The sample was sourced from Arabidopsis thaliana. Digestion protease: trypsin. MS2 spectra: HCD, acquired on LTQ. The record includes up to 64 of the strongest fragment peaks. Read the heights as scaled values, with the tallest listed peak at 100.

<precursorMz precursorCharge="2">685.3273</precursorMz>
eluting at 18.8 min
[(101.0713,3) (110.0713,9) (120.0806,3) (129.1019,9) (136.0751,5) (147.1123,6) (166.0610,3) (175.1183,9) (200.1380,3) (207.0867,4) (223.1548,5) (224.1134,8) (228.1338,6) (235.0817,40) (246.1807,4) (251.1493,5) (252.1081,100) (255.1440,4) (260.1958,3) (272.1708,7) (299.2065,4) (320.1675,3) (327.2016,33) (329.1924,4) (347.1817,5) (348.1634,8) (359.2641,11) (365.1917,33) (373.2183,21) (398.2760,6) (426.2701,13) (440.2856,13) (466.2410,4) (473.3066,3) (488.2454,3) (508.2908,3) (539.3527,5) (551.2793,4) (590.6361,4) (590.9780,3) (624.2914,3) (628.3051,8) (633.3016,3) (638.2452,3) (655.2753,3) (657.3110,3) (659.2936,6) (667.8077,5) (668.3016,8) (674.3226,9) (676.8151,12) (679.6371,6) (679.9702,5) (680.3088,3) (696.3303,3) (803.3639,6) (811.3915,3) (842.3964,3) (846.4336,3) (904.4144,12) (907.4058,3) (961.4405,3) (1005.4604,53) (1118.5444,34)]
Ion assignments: 110.0713 = imm(H), 175.1183 = y1, 223.1548 = int. HI-CO, 224.1134 = a2, 235.0817 = b2-NH3, 251.1493 = int. HI, 252.1081 = b2, 255.1440 = y2-NH3, 272.1708 = y2, 347.1817 = b3-H2O, 348.1634 = b3-NH3, 365.1917 = b3, 373.2183 = y3, 466.2410 = b4, 488.2454 = y4, 628.3051 = y10++, 674.3226 = y5, 676.8151 = p-NH3++, 696.3303 = b6, 803.3639 = y6, 904.4144 = y7, 1005.4604 = y8, 1118.5444 = y9
Best hit: NHITTEWDTPR
Match probability: 99%
Elemental formula: C59H88N18O20 | Precursor mass error: -1.6 ppm | Backbone bonds with an ion: 10 of 10 | Precursor neutral mass: 1368.640 Da | Residues the ladder does not order: none